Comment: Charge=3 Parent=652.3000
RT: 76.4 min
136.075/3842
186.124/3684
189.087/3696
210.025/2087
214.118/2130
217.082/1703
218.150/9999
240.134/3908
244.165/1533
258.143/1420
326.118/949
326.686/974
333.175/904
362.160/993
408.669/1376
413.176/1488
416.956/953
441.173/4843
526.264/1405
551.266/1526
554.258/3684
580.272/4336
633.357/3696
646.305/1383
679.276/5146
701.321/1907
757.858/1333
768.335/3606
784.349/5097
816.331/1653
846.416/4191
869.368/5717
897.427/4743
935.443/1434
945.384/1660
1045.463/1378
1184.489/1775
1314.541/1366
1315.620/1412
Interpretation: SESHLTEIIEHAC[Carbamidomethyl]DDAK (99%)
Modifications: carbamidomethylation on C13; Molecular formula: C80H127N23O32S; Theoretical neutral mass: 1953.8738 Da; Mass error: +2.2 ppm; Cleavages seen: 11 of 16; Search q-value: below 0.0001; Protein match: DUF3456 domain-containing protein (CELE_F01F1.15, Q95QN1); Neutral mass: 1953.878 Da; Order not shown by the fragments: S1-E2, T6-E7, A12-D14, A16-K17
Interpreted peaks: 189.09 [a2], 217.08 [b2], 218.15 [y2], 333.18 [y3], 408.67 [y7^2], 413.18 [a4], 441.17 [b4], 526.26 [a5], 551.27 [y14^3], 554.26 [b5], 580.27 [y15^3], 679.28 [y6], 701.32 [y12^2], 757.86 [y13^2], 784.35 [b7], 816.33 [y7], 869.37 [b15^2], 897.43 [b8], 945.38 [y8]

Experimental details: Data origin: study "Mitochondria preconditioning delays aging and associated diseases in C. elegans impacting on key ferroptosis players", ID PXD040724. The sample is from Caenorhabditis elegans. Sample details: material: whole worms; extract: tryptic digest of worm lysate. The peptides result from digestion with trypsin. The data come from Q Exactive.